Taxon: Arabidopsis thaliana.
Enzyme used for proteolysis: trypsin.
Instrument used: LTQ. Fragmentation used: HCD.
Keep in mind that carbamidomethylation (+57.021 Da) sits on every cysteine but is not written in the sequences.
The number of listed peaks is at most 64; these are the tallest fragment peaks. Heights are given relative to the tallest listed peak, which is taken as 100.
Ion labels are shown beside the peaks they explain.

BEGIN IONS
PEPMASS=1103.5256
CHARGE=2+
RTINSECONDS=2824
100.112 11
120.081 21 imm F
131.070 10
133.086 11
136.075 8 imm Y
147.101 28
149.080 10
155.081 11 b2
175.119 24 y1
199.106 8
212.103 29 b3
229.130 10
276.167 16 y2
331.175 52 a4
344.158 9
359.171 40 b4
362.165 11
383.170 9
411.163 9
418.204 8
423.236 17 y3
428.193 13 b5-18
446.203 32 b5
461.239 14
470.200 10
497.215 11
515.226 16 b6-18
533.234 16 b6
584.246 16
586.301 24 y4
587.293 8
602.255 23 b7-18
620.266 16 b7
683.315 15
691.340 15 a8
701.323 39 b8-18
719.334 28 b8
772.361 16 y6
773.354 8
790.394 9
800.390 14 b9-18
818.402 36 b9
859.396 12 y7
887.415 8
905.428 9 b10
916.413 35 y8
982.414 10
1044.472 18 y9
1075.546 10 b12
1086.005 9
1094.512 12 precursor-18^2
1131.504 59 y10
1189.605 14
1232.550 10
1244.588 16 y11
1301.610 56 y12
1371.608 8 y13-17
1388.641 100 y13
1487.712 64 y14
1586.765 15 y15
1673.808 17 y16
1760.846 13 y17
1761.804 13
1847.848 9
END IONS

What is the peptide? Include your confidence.
PGGFSSSVVSGLSQGSGEYFTR
Reliability: 99%
Other contenders: none close

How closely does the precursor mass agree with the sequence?
From the calculated m/z, 1103.5242, an error of +1.3 ppm follows.